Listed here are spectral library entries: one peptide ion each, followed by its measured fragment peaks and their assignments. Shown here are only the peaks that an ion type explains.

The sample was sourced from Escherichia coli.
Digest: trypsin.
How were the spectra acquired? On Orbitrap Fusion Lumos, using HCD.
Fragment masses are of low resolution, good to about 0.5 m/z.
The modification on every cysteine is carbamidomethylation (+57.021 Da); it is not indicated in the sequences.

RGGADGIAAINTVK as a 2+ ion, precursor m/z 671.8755
129.19[86] "a1", 147.15[87] "y1", 246.23[36] "y2", 342.27[22] "b4"
349.78[43] "b8++ or y7-H2O++", 385.30[63] "b9++", 440.30[20] "b5-NH3", 457.20[43] "b5"
461.30[21] "y4", 497.38[22] "b6-NH3", 549.48[28] "b12++", 627.43[25] "b7 or y6-H2O"
662.79[24] "precursor-H2O++", 698.40[45] "b8", 699.38[18] "b8 13C", 769.43[100] "b9"
770.41[31] "b9 13C", 882.56[55] "b10", 996.62[33] "b11", 1069.58[21] "a12"
1097.73[29] "b12", 1129.51[32] "y12", 1168.65[23] "y13-H2O or a13"
ID confidence: confident

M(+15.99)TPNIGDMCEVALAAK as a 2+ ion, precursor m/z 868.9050
120.15[52] "a1", 129.08[100] "y1-H2O", 147.16[48] "y1", 200.29[43] "y2-H2O"
218.19[42] "y2", 221.18[41] "a2", 249.17[46] "b2", 289.27[62] "y3"
402.24[38] "y4", 456.31[32] "y5-NH3", 460.20[25] "b4", 473.43[54] "y5"
572.42[34] "y6", 701.57[32] "y7", 876.40[40] "b8", 992.61[26] "y9"
1019.50[28] "b9-NH3", 1164.64[67] "y11", 1165.66[40] "y11 13C"
ID confidence: confident

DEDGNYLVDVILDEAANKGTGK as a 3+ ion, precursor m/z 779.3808
129.17[65] "y1-H2O", 136.08[100] "immonium Y", 147.12[33] "y1", 217.16[95] "a2"
245.12[67] "b2", 288.18[28] "y3-NH3", 342.20[28] "b3-H2O", 360.21[28] "b3"
658.50[29] "y13++", 675.38[39] "y7", 746.58[36] "y8", 875.57[34] "y9"
990.50[45] "y10", 991.43[29] "y10 13C", 1103.61[52] "y11", 1104.61[29] "y11 13C"
ID confidence: confident

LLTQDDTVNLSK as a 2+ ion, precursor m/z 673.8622
129.14[92] "y1-H2O", 147.11[33] "y1", 199.20[100] "a2", 227.19[51] "b2"
234.30[25] "y2", 310.21[19] "b3-H2O", 328.24[25] "b3", 347.35[18] "y3"
461.32[38] "y4", 542.36[17] "y5-H2O", 560.34[25] "y5", 891.50[42] "y8"
1002.55[20] "y9-NH3", 1019.59[45] "y9", 1120.62[27] "y10"
ID confidence: confident

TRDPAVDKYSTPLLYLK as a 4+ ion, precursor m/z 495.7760
136.07[77] "immonium Y", 147.13[81] "y1", 258.14[32] "b2", 260.28[60] "y2"
423.32[70] "y3", 470.32[45] "b4", 536.43[100] "y4", 537.35[39] "y4 13C"
541.32[73] "b5", 542.28[28] "b5 13C", 558.45[33] "b10-H2O++", 567.44[36] "b10++"
640.38[62] "b6", 641.38[31] "b6 13C", 649.42[38] "y5", 746.50[36] "y6"
755.37[67] "b7", 756.40[27] "b7 13C"
ID confidence: confident